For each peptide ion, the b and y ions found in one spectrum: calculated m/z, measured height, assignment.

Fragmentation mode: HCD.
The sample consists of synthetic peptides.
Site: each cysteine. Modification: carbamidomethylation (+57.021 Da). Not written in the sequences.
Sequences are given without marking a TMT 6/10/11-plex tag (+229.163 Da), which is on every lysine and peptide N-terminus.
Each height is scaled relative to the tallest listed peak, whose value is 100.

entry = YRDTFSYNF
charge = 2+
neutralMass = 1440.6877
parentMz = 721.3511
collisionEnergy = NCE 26
ProductMz|RA|label
166.086|5|y1
280.129|13|y2
383.208|3|b4++
443.193|2|y3
456.742|2|b5++
500.258|9|b6++
530.225|2|y4
549.335|2|b2
581.790|19|b7++
638.812|100|b8++
664.362|24|b3
765.409|3|b4
778.341|8|y6
912.478|4|b5
999.510|12|b6
1162.573|19|b7
1276.616|8|b8
$$$$

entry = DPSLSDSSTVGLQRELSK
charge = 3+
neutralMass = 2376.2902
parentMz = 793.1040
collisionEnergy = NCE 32
ProductMz|RA|label
345.197|100|b1
767.444|75|y12++
844.425|25|b6
1017.057|75|y17++
$$$$

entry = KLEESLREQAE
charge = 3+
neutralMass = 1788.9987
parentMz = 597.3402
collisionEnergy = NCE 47
ProductMz|RA|label
148.060|63|y1
219.098|19|y2
294.218|41|b1++
350.760|14|b2++
415.281|69|b3++
479.802|94|b4++
523.318|100|b5++
579.860|26|b6++
587.428|14|b1
632.300|10|y5
722.432|3|b8++
745.384|9|y6
829.555|5|b3
832.416|29|y7
958.597|9|b4
961.458|14|y8
1045.629|5|b5
1090.501|8|y9
1203.585|15|y10
$$$$

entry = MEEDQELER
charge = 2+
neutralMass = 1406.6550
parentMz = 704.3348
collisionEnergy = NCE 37
ProductMz|RA|label
175.119|89|y1
304.162|8|y2
361.211|24|b1
417.246|29|y3
490.253|28|b2
546.288|6|y4
619.296|25|b3
674.347|87|y5
734.323|100|b4
789.374|17|y6
862.381|40|b5
918.416|19|y7
991.424|73|b6
1047.459|25|y8
1104.508|16|b7
1233.551|30|b8
$$$$

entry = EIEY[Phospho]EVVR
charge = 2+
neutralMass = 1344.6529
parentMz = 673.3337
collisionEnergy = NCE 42
ProductMz|RA|label
175.119|100|y1
274.187|21|y2
359.213|47|b1
373.256|22|y3
472.297|28|b2
502.298|4|y4
601.339|52|b3
745.328|12|y5
844.369|31|b4
874.371|6|y6
973.412|46|b5
987.455|14|y7
1072.480|10|b6
$$$$

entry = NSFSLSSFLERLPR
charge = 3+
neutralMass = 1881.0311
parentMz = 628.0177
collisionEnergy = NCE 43
ProductMz|RA|label
175.119|70|y1
271.182|51|y4++
272.172|61|y2
335.703|5|y5++
344.213|35|b1
385.256|38|y3
392.245|7|y6++
431.245|67|b2
465.780|8|y7++
509.296|7|y8++
541.357|12|y4
552.812|6|y9++
578.314|60|b3
609.354|5|y10++
652.870|8|y11++
665.346|100|b4
670.399|5|y5
726.404|7|y12++
749.399|14|b11++
769.920|11|y13++
778.430|23|b5
783.484|5|y6
805.941|1|b12++
854.467|11|b13++
865.462|18|b6
930.552|4|y7
952.494|12|b7
1017.584|2|y8
1099.562|4|b8
1104.616|5|y9
1212.646|2|b9
1341.689|2|b10
$$$$